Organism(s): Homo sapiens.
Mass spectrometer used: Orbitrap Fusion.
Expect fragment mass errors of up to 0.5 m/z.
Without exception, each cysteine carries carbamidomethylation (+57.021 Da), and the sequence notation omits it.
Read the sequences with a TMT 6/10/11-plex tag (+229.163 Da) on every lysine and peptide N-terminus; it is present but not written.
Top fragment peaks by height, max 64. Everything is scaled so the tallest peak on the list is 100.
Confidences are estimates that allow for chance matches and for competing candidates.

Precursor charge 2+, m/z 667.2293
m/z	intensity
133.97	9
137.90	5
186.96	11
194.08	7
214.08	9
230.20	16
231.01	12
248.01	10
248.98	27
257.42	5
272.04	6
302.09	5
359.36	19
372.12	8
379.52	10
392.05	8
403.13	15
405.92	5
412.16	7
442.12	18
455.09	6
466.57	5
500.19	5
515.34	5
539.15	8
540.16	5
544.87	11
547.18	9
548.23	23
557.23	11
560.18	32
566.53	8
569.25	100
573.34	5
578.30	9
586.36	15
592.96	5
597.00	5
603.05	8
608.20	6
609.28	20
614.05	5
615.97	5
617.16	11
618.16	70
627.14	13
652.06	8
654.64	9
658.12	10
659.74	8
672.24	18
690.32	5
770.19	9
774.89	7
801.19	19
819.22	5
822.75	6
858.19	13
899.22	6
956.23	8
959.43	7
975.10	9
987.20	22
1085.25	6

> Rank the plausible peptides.
ET[+79.9663]DDEGEDD (0.99)

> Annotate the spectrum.
133.97 is y1, 248.98 is y2, 359.36 is b1, 442.12 is b2-H3PO4, 557.23 is b3-H3PO4, 618.16 is prec-H3PO4++, 627.14 is a3, 658.12 is prec-H2O++, 672.24 is b4-H3PO4, 770.19 is b4, 801.19 is b5-H3PO4, 858.19 is b6-H3PO4, 899.22 is b5, 956.23 is b6, 975.10 is y8, 987.20 is b7-H3PO4, 1085.25 is b7

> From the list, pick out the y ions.
y1, y2 and y8.

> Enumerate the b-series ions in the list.
b1, b4, b5, b6 and b7.

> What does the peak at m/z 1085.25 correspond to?
Identity of m/z 1085.25: b7 - the first 7 residues (ETDDEGE), charge 1+.